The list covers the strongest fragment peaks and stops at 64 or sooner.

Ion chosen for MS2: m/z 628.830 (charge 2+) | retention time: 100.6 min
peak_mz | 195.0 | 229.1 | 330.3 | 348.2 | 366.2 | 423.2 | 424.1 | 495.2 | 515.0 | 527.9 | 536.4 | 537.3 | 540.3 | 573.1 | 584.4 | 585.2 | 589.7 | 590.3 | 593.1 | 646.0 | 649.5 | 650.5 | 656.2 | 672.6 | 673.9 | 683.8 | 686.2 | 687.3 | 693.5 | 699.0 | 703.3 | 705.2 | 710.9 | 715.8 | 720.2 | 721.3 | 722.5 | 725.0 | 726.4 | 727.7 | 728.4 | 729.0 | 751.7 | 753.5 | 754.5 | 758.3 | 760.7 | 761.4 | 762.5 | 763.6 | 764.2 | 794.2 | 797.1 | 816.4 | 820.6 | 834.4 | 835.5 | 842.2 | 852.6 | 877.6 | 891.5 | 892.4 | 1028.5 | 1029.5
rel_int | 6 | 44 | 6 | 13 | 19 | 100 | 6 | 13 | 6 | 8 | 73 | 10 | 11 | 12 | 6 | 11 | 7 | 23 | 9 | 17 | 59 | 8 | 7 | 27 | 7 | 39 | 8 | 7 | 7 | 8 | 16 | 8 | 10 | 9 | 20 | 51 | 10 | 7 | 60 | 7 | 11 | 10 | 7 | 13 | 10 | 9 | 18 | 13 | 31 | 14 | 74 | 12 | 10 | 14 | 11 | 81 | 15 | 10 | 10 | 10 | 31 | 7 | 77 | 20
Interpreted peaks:
m/z 229.1: y2
m/z 423.2: y4
m/z 536.4: y5
m/z 649.5: y6
m/z 762.5: y7
m/z 527.9: y9++
m/z 495.2: b4
m/z 721.3: b6
m/z 834.4: b7
m/z 1028.5: b9
m/z 348.2: b3-H2O
m/z 590.3: b5-H2O
m/z 703.3: b6-H2O
m/z 816.4: b7-H2O
m/z 366.2: y3 or b3
m/z 891.5: y8 or b8
m/z 424.1: y4 13C
m/z 537.3: y5 13C
m/z 650.5: y6 13C
m/z 722.5: b6 13C
m/z 763.6: y7 13C
m/z 835.5: b7 13C
m/z 1029.5: b9 13C
Proposed peptide: DSYEILLGHPL (99%)
Modified residues: none
Matched intensity: 57%
From protein: Farnesyl pyrophosphate synthase (fps1, O14230)
Species: Schizosaccharomyces pombe
Order taken from the database: D1-S2, Y3-E4, G8-H9, P10-L11

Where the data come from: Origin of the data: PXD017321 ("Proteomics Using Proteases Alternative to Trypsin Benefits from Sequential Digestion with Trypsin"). The specimen is from Schizosaccharomyces pombe OY26. Sample conditions: strain: oy26; material: whole cell lysate; extract: in-gel digest with AspN. Enzyme used for proteolysis: Asp-N. Measured on LTQ Orbitrap Elite (CID). Fragment masses are of low resolution, good to about 0.5 m/z.